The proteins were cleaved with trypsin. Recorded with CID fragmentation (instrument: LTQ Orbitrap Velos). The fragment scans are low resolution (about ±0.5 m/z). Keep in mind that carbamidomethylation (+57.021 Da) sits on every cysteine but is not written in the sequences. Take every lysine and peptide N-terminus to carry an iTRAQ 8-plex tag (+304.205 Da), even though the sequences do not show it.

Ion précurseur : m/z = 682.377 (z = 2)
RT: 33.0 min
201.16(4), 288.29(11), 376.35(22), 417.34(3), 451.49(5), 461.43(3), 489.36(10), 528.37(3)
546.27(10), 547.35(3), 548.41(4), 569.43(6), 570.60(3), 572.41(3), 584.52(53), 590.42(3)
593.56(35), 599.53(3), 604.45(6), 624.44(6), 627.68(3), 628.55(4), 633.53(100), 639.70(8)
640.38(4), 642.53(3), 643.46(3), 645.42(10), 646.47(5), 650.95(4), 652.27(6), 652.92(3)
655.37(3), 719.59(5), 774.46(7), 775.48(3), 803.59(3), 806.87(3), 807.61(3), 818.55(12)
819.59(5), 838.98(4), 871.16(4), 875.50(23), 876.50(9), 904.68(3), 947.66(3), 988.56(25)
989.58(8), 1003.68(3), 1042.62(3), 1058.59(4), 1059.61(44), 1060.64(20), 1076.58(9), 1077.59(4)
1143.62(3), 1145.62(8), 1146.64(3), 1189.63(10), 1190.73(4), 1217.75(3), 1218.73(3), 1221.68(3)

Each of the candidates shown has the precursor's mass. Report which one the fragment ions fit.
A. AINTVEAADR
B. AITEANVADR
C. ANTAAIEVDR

AITEANVADR, option B. Matched b and y ions stand at 7 for A, 11 for B and 3 for C.

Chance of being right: 0.99
Identified fragments:
645.42  y6
774.46  y7 +E
875.50  y8 +T
988.56  y9 +I
376.35  b1 +A
489.36  b2 +I
590.42  b3 +T
719.59  b4 +E
904.68  b6 +AN
1003.68  b7 +V
1189.63  b9 +AD
572.41  b3-18
461.43  a2
646.47  y6 M+1
775.48  y7 M+1
876.50  y8 M+1
989.58  y9 M+1
1190.73  b9 M+1